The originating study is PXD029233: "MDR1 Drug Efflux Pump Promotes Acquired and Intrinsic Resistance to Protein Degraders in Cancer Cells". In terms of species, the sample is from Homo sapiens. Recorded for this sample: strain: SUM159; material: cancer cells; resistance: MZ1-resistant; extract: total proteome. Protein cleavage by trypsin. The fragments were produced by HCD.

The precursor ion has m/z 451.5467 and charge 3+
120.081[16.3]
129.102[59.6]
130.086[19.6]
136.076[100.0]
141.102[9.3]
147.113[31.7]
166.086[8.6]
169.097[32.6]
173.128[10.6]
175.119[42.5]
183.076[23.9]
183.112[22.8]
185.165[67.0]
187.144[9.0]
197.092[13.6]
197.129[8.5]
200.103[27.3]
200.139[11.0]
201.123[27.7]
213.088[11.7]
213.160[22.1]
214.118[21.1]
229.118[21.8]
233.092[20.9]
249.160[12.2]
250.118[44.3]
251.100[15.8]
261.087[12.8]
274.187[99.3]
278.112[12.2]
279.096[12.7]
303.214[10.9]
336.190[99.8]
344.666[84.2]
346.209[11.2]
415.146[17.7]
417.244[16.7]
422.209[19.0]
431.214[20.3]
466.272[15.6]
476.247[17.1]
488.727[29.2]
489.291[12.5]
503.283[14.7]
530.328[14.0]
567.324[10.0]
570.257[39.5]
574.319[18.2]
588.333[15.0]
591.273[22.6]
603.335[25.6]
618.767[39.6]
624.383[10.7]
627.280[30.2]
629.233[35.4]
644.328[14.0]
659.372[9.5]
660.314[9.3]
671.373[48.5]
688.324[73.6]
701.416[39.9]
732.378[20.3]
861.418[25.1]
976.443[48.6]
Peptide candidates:
1) VNYDEENWRK: 0.99
PTMs: none
Formula: C59H85N17O20
Monoisotopic mass: 1351.6157 Da
Cleavages seen: 9 of 9
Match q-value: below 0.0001
Protein: Aminopeptidase N (ANPEP, P15144)
Location: 632-641
Organism: Homo sapiens
Observed mass: 1351.618 Da
Residues whose order the peaks leave open: none
Assignments:
136.076: imm(Y)
129.102: y1-18
976.443: y7
618.767: y9-17(2+)
570.257: y8(2+)
147.113: y1
627.280: y9(2+)
488.727: y7(2+)
603.335: y4
861.418: y6
214.118: b2
732.378: y5
431.214: y6(2+)
130.086: y1-17
422.209: y6-18(2+)
197.092: b2-17
489.291: y3
303.214: y2